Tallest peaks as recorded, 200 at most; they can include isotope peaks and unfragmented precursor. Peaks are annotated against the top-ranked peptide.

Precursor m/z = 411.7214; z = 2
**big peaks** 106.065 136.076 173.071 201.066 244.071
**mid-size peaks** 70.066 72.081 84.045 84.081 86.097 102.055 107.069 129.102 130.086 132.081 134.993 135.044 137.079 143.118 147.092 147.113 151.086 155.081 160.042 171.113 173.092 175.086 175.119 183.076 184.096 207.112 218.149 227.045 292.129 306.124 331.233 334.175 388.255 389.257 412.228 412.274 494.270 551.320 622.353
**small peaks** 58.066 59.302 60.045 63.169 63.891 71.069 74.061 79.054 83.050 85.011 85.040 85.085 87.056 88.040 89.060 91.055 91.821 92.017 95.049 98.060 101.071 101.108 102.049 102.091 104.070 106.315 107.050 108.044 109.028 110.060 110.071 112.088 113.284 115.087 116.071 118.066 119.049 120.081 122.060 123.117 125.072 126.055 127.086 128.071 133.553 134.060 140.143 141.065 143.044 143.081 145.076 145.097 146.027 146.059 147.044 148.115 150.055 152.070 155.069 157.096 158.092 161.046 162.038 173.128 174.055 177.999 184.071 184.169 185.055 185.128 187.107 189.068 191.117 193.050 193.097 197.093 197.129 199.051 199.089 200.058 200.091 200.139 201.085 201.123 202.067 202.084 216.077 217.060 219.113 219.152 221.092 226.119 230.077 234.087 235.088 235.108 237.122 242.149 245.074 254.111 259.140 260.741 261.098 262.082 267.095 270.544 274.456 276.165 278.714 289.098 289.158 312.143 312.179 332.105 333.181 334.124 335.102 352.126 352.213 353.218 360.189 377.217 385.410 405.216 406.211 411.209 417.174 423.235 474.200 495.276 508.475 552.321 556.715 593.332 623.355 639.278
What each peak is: 147.113 y1 +K, 218.149 y2 +A, 331.233 y3 +L, 388.255 y4 +G, 551.320 y5 +Y, 276.165 y5^2, 622.353 y6 +A, 201.085 b2 +EA, 129.102 y1-18, 130.086 y1-17, 200.139 y2-18, 201.123 y2-17, 183.076 b2-18, 254.111 b3-18, 417.174 b4-18, 474.200 b5-18, 102.055 a1, 173.092 a2, 242.149 int GLA, 292.129 int AYG, 334.175 int YGL, 405.216 int AYGL, 84.045 immonium E-18, 84.081 immonium K-17, 86.097 immonium L/I, 101.108 immonium K, 136.076 immonium Y, 85.085 immonium K-17 13C, 137.079 immonium Y 13C, 148.115 y1 13C, 219.152 y2 13C, 389.257 y4 13C, 552.321 y5 13C, 623.355 y6 13C
Possible peptides: {"EAAYGLAK": "99%"}
Modified residues: none; Elemental formula: C37H59N9O12; Monoisotopic mass: 821.4283 Da; Matched intensity: 31%; Source protein: Phosphoribosylamine--glycine ligase (purD, I7GFT2); Species: Mycolicibacterium smegmatis; Order not shown by the fragments: E1-A2

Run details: Source species: Mycolicibacterium smegmatis MC2 155. Experimental condition: strain: MC2155; treatment: anti-FLAG co-immunoprecipitation. Digestion: trypsin. What were the spectra measured on? Q Exactive.